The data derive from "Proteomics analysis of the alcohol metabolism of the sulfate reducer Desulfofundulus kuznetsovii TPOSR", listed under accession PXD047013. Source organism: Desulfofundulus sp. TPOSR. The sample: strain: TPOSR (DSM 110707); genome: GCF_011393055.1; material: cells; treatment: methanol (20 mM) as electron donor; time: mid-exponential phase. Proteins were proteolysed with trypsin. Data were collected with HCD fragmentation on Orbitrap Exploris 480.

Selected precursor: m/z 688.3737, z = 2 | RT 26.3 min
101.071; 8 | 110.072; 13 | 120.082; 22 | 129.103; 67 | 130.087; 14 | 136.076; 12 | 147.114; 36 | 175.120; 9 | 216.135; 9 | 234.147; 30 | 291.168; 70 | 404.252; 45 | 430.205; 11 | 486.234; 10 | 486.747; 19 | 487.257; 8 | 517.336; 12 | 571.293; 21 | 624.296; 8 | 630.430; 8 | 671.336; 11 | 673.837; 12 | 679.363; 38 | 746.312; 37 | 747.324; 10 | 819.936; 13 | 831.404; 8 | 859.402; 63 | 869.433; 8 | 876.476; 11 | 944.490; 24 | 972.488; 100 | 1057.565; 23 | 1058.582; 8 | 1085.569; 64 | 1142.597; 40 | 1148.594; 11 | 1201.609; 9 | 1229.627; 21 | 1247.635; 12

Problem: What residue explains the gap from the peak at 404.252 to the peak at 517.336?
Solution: Gap of 113.084 observed, consistent with residue mass 113.084 for leucine or isoleucine (L/I).

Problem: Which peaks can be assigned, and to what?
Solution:
* 129.103 = y1-H2O
* 130.087 = y1-NH3
* 147.114 = y1
* 216.135 = y2-H2O
* 234.147 = y2
* 291.168 = y3
* 404.252 = y4
* 430.205 = b7 2+
* 486.234 = b4
* 486.747 = b8 2+
* 517.336 = y5
* 679.363 = precursor-H2O 2+
* 746.312 = b6
* 831.404 = a7
* 859.402 = b7
* 944.490 = a8
* 972.488 = b8
* 1085.569 = b9
* 1142.597 = b10
* 1148.594 = y10
* 1229.627 = b11

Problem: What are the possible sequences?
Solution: AREEMELLLGSK, 99%